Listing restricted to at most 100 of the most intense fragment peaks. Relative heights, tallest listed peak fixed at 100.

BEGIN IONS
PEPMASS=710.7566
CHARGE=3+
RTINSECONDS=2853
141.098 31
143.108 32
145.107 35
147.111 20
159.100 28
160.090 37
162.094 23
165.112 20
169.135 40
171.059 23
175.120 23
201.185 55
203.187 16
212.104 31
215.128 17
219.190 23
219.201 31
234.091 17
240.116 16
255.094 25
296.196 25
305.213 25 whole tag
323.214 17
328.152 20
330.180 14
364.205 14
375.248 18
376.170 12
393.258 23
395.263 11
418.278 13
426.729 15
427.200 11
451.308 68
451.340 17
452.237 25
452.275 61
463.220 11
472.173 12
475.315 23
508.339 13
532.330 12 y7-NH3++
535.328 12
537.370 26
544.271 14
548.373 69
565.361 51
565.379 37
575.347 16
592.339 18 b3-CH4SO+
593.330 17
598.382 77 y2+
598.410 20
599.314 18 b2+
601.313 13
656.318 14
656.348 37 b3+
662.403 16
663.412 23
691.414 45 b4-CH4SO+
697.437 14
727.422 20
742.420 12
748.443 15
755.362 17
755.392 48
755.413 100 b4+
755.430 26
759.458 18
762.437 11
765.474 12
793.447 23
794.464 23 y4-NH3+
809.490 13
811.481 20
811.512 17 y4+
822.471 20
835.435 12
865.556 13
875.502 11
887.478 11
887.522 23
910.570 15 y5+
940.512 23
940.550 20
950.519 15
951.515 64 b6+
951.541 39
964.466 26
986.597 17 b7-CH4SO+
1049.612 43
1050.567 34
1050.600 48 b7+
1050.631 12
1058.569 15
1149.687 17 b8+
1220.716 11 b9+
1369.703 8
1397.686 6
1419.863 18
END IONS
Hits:
1) (+304.21)-M(+15.99)FGVPVVVAVNVFK(+304.21): 99%
Molecular formula: C87[13C]14H164N22[15N]2O23S; Calculated mass: 2129.2532 Da; Bond coverage: 9 of 13; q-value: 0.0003; Protein's organism: Mus musculus; Stretches of unproven order: M1-F2, P5-V6, N11-V12, F13-K14

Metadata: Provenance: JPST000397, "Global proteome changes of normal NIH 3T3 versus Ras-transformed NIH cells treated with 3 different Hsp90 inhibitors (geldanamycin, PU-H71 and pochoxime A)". The analysed material came from Mus musculus. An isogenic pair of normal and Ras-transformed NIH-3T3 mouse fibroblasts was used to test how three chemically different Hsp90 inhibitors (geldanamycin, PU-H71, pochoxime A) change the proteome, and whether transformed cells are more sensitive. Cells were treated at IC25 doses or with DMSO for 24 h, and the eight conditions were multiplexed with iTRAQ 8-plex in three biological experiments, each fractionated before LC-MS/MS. Sample conditions: material: cultured fibroblast cells; time: 24 h treatment; medium: DMEM with 10% fetal bovine serum; mixed in run: normal NIH-3T3 and Ras-transformed NIH-3T3 cells treated with vehicle (DMSO), geldanamycin, PU-H71 or pochoxime A. Proteins were subjected to digestion with trypsin. MS used: TripleTOF 5600.